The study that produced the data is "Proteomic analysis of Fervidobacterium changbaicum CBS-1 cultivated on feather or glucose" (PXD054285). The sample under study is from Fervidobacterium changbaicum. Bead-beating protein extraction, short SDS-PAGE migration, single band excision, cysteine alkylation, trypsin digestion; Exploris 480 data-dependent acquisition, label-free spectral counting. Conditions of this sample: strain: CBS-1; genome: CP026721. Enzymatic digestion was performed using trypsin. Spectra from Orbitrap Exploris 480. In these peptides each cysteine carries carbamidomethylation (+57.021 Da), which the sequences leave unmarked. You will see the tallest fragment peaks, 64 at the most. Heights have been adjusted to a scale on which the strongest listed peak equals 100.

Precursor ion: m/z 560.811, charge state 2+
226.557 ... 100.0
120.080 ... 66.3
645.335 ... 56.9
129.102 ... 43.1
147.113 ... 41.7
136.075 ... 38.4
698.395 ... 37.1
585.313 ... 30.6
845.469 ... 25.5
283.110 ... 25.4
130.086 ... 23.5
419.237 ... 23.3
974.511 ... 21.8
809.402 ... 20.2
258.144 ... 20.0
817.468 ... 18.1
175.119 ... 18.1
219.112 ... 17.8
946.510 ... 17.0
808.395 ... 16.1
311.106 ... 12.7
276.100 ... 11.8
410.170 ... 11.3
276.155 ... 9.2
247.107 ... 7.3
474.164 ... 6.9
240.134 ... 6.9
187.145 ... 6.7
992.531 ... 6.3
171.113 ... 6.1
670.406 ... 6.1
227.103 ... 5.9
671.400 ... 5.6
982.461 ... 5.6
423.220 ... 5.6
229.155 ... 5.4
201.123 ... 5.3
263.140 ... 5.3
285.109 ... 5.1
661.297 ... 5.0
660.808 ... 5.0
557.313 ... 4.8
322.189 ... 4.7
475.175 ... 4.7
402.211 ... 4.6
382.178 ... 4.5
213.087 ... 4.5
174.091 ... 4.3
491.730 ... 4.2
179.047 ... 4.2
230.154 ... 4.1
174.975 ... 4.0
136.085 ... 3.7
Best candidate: RIWEIFEK
Confidence: probable, 90%
Close rivals: none found
Calculated monoisotopic mass: 1119.6077 Da; Bonds covered: 4 of 7; Neutral mass: 1119.607 Da; Stretches of unproven order: R1-E4
Assigned peaks: 147.11 y1+, 276.16 y2+, 423.22 y3+, 585.31 b4+, 698.40 b5+, 845.47 b6+, 974.51 b7+, 129.10 y1-H2O+, 130.09 y1-NH3+, 258.14 y2-H2O+, 946.51 y7-H2O+, 670.41 a5+, 817.47 a6+, 120.08 imm F